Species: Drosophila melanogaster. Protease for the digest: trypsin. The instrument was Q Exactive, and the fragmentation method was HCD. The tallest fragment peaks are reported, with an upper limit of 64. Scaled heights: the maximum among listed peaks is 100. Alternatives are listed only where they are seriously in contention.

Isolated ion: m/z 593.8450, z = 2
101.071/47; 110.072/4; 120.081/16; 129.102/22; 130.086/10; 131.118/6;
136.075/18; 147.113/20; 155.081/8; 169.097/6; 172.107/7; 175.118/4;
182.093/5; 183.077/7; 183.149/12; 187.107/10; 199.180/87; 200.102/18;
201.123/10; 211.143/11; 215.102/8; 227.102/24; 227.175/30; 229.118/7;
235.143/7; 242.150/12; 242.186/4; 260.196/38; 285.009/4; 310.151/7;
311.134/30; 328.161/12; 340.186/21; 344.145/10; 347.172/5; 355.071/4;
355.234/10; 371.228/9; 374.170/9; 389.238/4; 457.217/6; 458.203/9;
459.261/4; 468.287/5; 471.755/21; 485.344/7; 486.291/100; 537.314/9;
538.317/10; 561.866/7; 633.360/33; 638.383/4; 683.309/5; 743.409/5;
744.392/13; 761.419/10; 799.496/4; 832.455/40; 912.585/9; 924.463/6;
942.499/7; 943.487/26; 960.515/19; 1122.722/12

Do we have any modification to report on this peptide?
Modifications to report: none.

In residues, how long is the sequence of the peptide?
The peptide has 10 residues.

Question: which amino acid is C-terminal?
Lysine, symbol K.

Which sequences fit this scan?
LLQAQFPELK, probability 0.99

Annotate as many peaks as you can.
101.071 imm Q; 120.081 imm F; 129.102 y1-H2O; 130.086 y1-NH3; 147.113 y1; 172.107 int(QA-CO); 199.180 a2; 200.102 int(QA); 227.102 int(PE); 227.175 b2; 242.150 int(LQ); 242.186 y2-H2O; 260.196 y2; 328.161 int(QAQ); 340.186 int(PEL); 347.172 int(AQF); 355.234 b3; 371.228 y3-H2O; 374.170 int(FPE); 389.238 y3; 471.755 y8-H2O++; 486.291 y4; 633.360 y5; 743.409 y6-H2O; 744.392 y6-NH3; 761.419 y6; 832.455 y7; 942.499 y8-H2O; 943.487 y8-NH3; 960.515 y8

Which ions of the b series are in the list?
b2 and b3.

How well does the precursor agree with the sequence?
m/z calculated: 593.8452. Resulting error: -0.3 ppm.